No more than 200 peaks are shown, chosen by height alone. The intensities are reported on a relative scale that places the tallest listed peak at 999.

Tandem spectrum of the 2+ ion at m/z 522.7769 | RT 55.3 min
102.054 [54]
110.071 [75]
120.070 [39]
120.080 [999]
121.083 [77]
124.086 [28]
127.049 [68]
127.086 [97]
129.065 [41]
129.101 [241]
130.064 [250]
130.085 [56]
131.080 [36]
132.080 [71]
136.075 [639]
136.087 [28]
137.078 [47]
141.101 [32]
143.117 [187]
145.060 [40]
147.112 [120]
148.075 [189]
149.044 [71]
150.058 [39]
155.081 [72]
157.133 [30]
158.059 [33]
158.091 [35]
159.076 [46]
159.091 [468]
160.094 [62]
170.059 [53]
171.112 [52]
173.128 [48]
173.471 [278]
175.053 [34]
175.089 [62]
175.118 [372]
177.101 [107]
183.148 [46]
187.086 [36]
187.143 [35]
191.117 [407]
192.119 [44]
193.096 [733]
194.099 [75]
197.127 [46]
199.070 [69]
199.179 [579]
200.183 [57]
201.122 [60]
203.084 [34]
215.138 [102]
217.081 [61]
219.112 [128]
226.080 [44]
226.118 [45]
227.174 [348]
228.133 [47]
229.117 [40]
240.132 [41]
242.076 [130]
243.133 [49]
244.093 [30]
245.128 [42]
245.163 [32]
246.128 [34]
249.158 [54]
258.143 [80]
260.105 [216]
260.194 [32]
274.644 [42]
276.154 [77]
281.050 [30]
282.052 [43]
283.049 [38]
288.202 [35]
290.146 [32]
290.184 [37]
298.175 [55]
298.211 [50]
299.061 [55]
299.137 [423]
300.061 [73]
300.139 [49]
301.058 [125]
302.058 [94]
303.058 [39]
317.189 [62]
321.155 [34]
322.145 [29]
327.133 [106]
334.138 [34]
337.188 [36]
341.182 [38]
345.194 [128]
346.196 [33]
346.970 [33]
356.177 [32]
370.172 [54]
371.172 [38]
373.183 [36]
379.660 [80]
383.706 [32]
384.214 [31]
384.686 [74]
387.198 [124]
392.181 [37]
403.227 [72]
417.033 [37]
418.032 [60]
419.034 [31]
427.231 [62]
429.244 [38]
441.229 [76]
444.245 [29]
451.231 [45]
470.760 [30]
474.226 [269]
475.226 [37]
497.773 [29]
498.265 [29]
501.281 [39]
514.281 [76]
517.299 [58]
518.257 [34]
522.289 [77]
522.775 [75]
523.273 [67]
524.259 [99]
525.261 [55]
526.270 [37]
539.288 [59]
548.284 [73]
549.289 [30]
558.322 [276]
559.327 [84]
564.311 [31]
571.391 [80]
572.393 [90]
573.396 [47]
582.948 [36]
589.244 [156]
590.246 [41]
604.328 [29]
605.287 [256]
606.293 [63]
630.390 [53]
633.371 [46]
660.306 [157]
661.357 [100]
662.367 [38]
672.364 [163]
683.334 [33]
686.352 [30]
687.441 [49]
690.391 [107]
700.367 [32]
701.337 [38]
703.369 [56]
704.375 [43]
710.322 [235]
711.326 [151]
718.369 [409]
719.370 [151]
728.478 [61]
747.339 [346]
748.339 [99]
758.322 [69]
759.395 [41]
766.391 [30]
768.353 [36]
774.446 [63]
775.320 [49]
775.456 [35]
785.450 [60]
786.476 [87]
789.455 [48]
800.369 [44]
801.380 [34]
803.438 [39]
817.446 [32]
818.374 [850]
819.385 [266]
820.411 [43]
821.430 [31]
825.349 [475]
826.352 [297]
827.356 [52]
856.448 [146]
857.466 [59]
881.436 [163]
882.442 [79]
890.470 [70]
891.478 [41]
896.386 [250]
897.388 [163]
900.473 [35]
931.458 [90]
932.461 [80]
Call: LLASWSPDR
Conf.: 0.99
Molecular formula: C47H73N13O14 | Monoisotopic mass: 1043.5400 Da | Matched intensity: 23% | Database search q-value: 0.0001 | Protein: Latexin-like isoform X2 (ROHU_028675, A0A498M4K7) | Position in protein: 204-212 | Neutral mass: 1043.539 Da | Order not fixed by the main ion series: none
Peak annotations:
158.091: y1-NH3
159.091: immonium W
160.094: immonium W+i
175.118: y1
199.179: a2
200.183: a2+i
227.174: b2
290.146: y2
298.211: b3
322.145: y5-NH3^2
370.172: y3-NH3
371.172: int(WSP)
387.198: y3
474.226: y4
475.226: y4+i
522.775: p^2
523.273: p^2+i
660.306: y5
747.339: y6
748.339: y6+i
800.369: y7-H2O
818.374: y7
819.385: y7+i
931.458: y8
932.461: y8+i

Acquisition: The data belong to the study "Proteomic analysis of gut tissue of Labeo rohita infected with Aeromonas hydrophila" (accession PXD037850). Organism(s): Labeo rohita. Conditions of this sample: material: intestine tissue; treatment: vehicle (PBS injection); time: 48 hours post infection. The proteins had been digested by trypsin. MS instrument: Orbitrap Fusion | fragmentation: HCD.